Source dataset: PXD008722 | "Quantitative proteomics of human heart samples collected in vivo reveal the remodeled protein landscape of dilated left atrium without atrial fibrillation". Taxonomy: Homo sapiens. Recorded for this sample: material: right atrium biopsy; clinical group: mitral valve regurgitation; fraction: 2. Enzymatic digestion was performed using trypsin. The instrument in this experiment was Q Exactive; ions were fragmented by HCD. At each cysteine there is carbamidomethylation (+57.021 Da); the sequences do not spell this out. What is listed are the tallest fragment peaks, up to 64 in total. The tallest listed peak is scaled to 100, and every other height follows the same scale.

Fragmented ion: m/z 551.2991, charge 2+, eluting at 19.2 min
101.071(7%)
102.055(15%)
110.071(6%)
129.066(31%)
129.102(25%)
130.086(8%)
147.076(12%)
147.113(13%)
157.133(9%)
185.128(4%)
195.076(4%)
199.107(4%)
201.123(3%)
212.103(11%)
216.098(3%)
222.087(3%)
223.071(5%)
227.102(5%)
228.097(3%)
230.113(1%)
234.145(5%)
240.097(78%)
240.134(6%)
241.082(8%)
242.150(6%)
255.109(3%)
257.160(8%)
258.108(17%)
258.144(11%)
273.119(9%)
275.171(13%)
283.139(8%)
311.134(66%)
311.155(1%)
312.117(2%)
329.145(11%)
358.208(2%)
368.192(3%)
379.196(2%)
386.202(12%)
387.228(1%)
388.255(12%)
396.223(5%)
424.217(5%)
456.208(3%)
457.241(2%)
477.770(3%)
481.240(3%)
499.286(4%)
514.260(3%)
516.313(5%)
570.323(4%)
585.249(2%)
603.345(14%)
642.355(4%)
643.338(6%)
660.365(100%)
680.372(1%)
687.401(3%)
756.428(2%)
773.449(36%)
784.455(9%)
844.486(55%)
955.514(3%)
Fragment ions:
m/z 101.071: Q immonium
m/z 102.055: a1
m/z 129.102: y1-H2O
m/z 130.086: y1-NH3
m/z 147.113: y1
m/z 157.133: int. AL-CO
m/z 185.128: int. AL
m/z 216.098: int. SQ
m/z 230.113: a2
m/z 240.097: b2-H2O
m/z 241.082: b2-NH3
m/z 242.150: int. QL
m/z 255.109: int. GSQ-H2O
m/z 257.160: y2-H2O
m/z 258.108: b2
m/z 258.144: y2-NH3
m/z 273.119: int. GSQ
m/z 275.171: y2
m/z 311.134: b3-H2O
m/z 312.117: b3-NH3
m/z 329.145: b3
m/z 386.202: int. LGSQ
m/z 387.228: y7(2+)
m/z 388.255: y3
m/z 424.217: b4-H2O
m/z 457.241: int. SQLQ
m/z 477.770: y9-H2O(2+)
m/z 481.240: b5-H2O
m/z 499.286: y4-NH3
m/z 516.313: y4
m/z 603.345: y5
m/z 642.355: y6-H2O
m/z 643.338: y6-NH3
m/z 660.365: y6
m/z 756.428: y7-NH3
m/z 773.449: y7
m/z 844.486: y8
m/z 955.514: y9-NH3
Top candidate: EQALGSQLQK
Estimated confidence: high
Calculated mass: 1100.5826 Da
Mass error: +1.0 ppm
Bonds covered: 8 of 9
From protein: Myosin-7 (MYH7, P12883)
Position in protein: 1097-1106
Protein's organism: Homo sapiens
Precursor neutral mass: 1100.584 Da
Termini: one end was not made by the enzyme
Order not fixed by the main ion series: E1-Q2